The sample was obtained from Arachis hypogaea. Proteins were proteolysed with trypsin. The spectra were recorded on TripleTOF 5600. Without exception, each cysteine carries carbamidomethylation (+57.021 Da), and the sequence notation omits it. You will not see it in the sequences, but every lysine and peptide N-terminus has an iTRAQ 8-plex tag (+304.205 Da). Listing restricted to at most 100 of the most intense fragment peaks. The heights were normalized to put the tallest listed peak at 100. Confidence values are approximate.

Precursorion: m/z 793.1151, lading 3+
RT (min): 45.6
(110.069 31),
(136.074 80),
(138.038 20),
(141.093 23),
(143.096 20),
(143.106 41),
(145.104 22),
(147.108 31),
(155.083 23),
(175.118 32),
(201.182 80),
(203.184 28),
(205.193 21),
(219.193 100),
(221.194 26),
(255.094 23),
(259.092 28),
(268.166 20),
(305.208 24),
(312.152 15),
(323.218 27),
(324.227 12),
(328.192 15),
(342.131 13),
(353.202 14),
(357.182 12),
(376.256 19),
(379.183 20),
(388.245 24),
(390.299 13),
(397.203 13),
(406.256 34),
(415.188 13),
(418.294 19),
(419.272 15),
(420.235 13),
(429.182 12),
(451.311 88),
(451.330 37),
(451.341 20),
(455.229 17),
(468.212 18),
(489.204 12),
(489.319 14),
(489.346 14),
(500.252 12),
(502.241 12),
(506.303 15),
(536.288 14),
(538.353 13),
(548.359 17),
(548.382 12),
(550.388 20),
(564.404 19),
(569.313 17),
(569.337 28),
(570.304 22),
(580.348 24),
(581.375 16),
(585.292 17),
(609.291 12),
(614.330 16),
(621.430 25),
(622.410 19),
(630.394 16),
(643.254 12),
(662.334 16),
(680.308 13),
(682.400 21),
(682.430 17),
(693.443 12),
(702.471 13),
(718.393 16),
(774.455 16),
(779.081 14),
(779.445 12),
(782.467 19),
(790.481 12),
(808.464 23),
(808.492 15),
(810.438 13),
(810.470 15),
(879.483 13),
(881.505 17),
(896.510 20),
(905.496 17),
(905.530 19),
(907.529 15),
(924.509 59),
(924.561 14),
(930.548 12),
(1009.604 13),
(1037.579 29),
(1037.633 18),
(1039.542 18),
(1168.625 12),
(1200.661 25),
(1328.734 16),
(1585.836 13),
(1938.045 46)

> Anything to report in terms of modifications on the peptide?
None.

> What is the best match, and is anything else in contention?
1. TYLQNLYQQLDLEK (prob. 99%)

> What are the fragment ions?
{"y1": 451.311, "Y immonium": 136.074, "b5": 924.509, "b1": 406.256, "b6": 1037.579, "b7": 1200.661, "intact tag": 305.208, "y2": 580.348, "y4": 808.464, "b3": 682.400, "y12-NH3++": 896.510, "a4": 782.467, "b2": 569.313, "y9-H2O++": 718.393, "b8": 1328.734, "b4": 810.470, "y3": 693.443}